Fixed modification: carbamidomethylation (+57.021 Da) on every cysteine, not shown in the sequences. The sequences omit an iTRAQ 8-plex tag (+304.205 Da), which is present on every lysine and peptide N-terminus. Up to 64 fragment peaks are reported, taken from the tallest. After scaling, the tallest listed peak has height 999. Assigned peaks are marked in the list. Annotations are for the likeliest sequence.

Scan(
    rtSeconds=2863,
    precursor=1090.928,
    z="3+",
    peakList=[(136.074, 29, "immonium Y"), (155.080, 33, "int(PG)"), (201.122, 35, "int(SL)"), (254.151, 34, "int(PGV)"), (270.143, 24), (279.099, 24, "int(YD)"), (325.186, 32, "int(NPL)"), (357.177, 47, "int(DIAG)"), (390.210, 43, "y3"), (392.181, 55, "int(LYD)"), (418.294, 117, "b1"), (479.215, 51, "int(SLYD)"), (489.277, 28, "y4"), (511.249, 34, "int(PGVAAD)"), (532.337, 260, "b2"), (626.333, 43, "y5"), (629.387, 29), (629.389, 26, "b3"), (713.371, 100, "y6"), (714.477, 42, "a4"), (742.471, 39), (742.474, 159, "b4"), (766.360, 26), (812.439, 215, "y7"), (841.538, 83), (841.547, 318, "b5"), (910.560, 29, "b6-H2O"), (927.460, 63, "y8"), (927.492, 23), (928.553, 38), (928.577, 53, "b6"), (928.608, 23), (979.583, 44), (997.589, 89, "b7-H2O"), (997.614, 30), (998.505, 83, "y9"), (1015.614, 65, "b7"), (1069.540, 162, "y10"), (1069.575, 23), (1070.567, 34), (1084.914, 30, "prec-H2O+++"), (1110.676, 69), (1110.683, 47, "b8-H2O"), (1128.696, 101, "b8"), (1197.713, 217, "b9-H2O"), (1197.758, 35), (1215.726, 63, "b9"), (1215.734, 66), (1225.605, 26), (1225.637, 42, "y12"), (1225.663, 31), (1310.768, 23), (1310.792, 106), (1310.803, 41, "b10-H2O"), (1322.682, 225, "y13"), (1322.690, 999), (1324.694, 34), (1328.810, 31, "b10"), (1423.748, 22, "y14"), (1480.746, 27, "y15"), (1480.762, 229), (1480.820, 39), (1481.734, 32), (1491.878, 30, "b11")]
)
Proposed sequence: LNPLVSSLSLYDIAGTPGVAADVSHVNTR (confidence 99%)
Molecular formula: C137[13C]7H236N39[15N]O46
Precursor neutral mass: 3269.762 Da
Order not fixed by the main ion series: D12-A14, G18-V19, N27-R29

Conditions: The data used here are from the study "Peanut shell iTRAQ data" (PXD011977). Species: Arachis hypogaea. Sample conditions: run type: fraction series; material: shell; extract: high-pH reversed-phase peptide fraction; itraq channels: mixed treatment conditions. Protease for the digest: trypsin. Mass spectrometer used: TripleTOF 5600.